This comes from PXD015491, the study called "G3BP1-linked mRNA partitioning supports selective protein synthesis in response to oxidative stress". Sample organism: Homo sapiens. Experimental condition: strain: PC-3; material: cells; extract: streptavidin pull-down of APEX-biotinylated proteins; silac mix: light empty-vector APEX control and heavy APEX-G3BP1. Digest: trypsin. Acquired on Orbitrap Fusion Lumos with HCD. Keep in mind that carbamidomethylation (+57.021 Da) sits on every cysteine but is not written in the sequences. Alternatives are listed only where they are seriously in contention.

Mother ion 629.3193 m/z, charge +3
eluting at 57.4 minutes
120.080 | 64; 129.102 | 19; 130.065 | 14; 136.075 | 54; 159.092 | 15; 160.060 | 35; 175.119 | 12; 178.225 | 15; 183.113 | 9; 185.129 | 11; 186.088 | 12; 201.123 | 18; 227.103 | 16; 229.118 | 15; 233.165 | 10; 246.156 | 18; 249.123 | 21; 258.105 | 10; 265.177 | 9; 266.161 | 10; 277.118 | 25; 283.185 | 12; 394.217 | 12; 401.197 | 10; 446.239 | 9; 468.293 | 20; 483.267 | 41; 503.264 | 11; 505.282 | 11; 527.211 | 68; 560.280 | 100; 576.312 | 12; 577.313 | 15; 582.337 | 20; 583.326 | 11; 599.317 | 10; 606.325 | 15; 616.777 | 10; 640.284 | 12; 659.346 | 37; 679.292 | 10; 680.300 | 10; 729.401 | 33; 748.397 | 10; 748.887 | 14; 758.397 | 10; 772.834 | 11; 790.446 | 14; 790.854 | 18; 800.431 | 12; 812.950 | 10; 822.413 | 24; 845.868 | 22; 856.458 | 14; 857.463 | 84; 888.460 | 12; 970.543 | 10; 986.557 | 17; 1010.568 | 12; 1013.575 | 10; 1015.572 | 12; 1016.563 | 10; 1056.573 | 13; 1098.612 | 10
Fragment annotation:
283.185,y2
483.267,y4
582.337,y5
729.401,y6
800.431,y7
857.463,y8
970.543,y9
748.887,y14²⁺
277.118,b2
265.177,y2-H2O
266.161,y2-NH3
394.217,y3-H2O
249.123,a2
527.211,int PEGQD
120.080,Imm-F
Peptide: EFLPEGQDIGAFVAEQK(+8)
ID confidence: 99%
Lower-ranked matches: none
Elemental formula: C79[13C]6H128N18[15N]2O28 | Matched intensity: 35% | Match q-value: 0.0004 | Stretches of unproven order: E1-F2, P4-D8, A14-E15, Q16-K17